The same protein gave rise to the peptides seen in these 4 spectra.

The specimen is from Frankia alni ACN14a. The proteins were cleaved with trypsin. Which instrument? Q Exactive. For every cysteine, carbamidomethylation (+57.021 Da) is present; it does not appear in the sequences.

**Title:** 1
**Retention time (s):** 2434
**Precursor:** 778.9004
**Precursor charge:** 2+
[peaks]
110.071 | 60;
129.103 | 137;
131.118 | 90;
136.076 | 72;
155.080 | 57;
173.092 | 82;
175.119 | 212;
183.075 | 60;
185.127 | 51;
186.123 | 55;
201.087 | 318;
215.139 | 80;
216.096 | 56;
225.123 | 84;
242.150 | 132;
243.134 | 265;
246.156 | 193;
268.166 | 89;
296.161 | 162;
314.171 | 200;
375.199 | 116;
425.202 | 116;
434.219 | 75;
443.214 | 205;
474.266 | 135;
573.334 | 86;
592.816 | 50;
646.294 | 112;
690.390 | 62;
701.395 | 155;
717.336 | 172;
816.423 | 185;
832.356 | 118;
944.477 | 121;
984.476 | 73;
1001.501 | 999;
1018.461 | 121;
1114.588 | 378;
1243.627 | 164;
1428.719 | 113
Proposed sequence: EALEIGQDQVVEAR (confident)
Labelled peaks: 1001.50 (y9); 1114.59 (y10); 201.09 (b2); 243.13 (internal LE); 175.12 (y1); 443.21 (b4); 314.17 (b3); 246.16 (y2); 816.42 (y7); 1243.63 (y11); 296.16 (b3-18); 701.40 (y6); 474.27 (y4); 944.48 (y8); 425.20 (b4-18); 375.20 (y3); 573.33 (y5); 225.12 (internal LE-18); 173.09 (a2); 215.14 (internal LE-28); 183.08 (b2-18); 185.13 (internal AL)
Apparently also in the isolation window: LQSAGYTGKPTIVSVDAPDMAGR (3+), giving 242.15 (b2); 434.22 (y4); 646.29 (y6); 717.34 (y7); 1018.46 (y10); 1428.72 (y14)

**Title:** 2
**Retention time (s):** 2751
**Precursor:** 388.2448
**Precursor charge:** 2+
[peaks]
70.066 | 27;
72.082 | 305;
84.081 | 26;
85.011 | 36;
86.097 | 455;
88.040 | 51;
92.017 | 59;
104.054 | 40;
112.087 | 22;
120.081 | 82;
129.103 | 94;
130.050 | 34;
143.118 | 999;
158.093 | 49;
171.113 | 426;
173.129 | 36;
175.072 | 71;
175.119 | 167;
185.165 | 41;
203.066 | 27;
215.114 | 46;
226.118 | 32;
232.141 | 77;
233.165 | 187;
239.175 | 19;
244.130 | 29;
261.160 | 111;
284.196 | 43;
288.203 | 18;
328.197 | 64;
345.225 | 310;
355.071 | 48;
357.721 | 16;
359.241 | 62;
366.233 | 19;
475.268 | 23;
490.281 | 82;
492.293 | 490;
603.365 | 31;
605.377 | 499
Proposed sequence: AVLFLGR (confident)
Labelled peaks: 143.12 (a2); 605.38 (y5); 492.29 (y4); 86.10 (L/I immonium); 171.11 (b2); 345.23 (y3); 72.08 (V immonium); 233.17 (internal LF-28); 175.12 (y1); 261.16 (internal LF); 120.08 (F immonium); 232.14 (y2); 328.20 (y3-17); 158.09 (y1-17); 215.11 (y2-17); 284.20 (b3); 475.27 (y4-17); 112.09 (R-17 immonium)

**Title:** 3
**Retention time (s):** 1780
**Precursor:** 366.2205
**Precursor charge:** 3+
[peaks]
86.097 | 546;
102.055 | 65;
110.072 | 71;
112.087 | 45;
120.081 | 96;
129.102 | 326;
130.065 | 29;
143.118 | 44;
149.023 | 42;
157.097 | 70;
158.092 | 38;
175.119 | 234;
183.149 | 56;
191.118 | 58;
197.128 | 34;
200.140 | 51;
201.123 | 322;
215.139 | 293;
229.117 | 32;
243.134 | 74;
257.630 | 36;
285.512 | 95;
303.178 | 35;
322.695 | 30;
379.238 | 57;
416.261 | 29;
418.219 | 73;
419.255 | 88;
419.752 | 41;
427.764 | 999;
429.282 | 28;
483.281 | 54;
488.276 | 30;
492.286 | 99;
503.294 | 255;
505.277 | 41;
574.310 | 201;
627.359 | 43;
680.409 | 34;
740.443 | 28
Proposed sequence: LEPIRELAR (confident)
Labelled peaks: 427.76 (y7^2); 86.10 (L/I immonium); 215.14 (a2); 175.12 (y1); 492.29 (y8^2); 285.51 (y7^3); 419.26 (y7-17^2); 243.13 (b2); 102.06 (E immonium); 379.24 (y6^2); 483.28 (y8-18^2); 112.09 (R-17 immonium); 627.36 (y5-17); 158.09 (y1-17); 680.41 (internal PIRELA); 322.70 (y5^2); 740.44 (y6-17)

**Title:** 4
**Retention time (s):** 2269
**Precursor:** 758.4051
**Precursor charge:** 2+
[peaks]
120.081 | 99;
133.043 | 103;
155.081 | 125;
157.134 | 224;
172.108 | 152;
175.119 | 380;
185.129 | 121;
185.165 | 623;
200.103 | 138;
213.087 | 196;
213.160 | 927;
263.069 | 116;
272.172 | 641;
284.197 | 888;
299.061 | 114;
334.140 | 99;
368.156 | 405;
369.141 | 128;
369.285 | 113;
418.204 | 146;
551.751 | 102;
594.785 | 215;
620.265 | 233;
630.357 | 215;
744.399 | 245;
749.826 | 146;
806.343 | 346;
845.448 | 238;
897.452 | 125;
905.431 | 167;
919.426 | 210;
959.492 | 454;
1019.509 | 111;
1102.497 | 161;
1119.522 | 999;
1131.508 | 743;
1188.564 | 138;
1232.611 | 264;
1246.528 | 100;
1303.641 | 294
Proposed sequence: VLAICNTNGSTIPR (fairly confident)
Labelled peaks: 1119.52 (y10); 213.16 (b2); 284.20 (b3); 272.17 (y2); 185.17 (a2); 959.49 (y9); 175.12 (y1); 1303.64 (y12); 1232.61 (y11); 744.40 (y7); 845.45 (y8); 157.13 (internal LA-28); 630.36 (y6); 1102.50 (y10-17); 185.13 (internal LA); 133.04 (C(cam) immonium); 551.75 (y10-17^2)
Apparently also in the isolation window: QAADPDLWSDQDR (2+), giving 200.10 (b2); 418.20 (y3); 620.27 (y5); 806.34 (y6); 919.43 (y7); 1131.51 (y9); 1246.53 (y10)

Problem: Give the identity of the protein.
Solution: Glutamine--fructose-6-phosphate aminotransferase [isomerizing] (glmS, Q0RRN6).

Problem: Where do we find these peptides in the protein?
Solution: EALEIGQDQVVEAR (251-264), VLAICNTNGSTIPR (418-431), LEPIRELAR (500-508), AVLFLGR (515-521).

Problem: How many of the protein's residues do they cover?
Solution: 44 of the 661 residues, or 7%.